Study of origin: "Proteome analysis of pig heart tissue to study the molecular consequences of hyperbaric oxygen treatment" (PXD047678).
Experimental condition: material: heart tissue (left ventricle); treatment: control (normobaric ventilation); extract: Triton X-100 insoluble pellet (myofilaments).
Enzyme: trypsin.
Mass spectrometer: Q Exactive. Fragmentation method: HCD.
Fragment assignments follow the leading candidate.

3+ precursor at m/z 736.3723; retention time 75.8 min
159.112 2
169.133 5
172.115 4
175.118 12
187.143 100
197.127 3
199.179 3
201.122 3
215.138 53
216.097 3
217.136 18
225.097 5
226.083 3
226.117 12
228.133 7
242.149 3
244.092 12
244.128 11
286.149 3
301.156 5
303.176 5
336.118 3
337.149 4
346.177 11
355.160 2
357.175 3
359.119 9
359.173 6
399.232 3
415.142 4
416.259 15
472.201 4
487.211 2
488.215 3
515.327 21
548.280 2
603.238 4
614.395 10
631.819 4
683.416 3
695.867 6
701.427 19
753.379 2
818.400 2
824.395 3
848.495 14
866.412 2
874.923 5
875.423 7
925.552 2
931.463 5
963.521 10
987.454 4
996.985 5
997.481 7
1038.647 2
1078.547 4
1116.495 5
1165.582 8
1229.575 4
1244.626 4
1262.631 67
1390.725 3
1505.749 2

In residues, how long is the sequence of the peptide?
19 residues long.

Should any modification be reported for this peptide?
No reportable modification.

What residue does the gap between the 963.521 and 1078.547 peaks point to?
A residue mass of 115.027, that of aspartate (D), matches the observed gap of 115.026.

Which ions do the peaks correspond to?
175.118 (y1 +R) | 303.176 (y2 +Q) | 416.259 (y3 +L) | 515.327 (y4 +V) | 614.395 (y5 +V) | 701.427 (y6 +S) | 848.495 (y7 +F) | 963.521 (y8 +D) | 1078.547 (y9 +D) | 1165.582 (y10 +S) | 1262.631 (y11 +P) | 631.819 (y11^2) | 1390.725 (y12 +K) | 695.867 (y12^2) | 1505.749 (y13 +D) | 753.379 (y13^2) | 874.923 (y15^2 +NE) | 931.463 (y16^2 +L) | 996.985 (y17^2 +M) | 215.138 (b2 +TL) | 346.177 (b3 +M) | 286.149 (y2-NH3) | 399.232 (y3-NH3) | 683.416 (y6-H2O) | 1244.626 (y11-H2O) | 866.412 (y15-NH3^2) | 197.127 (b2-H2O) | 187.143 (a2) | 216.097 (int. NE-CO) | 226.083 (int. NE-H2O) | 228.133 (int. LN) | 242.149 (int. LQ) | 244.092 (int. NE) | 244.128 (int. DK) | 357.175 (int. LNE) | 359.119 (int. NED) | 359.173 (int. MLN) | 415.142 (int. PSDD) | 472.201 (int. LNED) | 487.211 (int. NEDK) | 488.215 (int. MLNE) | 875.423 (y15^2 iso1) | 997.481 (y17^2 iso1)

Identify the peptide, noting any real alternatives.
TLMLNEDKPSDDFSVVLQR (confident)

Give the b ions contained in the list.
b2 and b3.

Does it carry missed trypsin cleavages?
Missed sites: 0.

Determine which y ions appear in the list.
y1, y2, y3, y4, y5, y6, y7, y8, y9, y10, y11, y12, y13, y15, y16 and y17.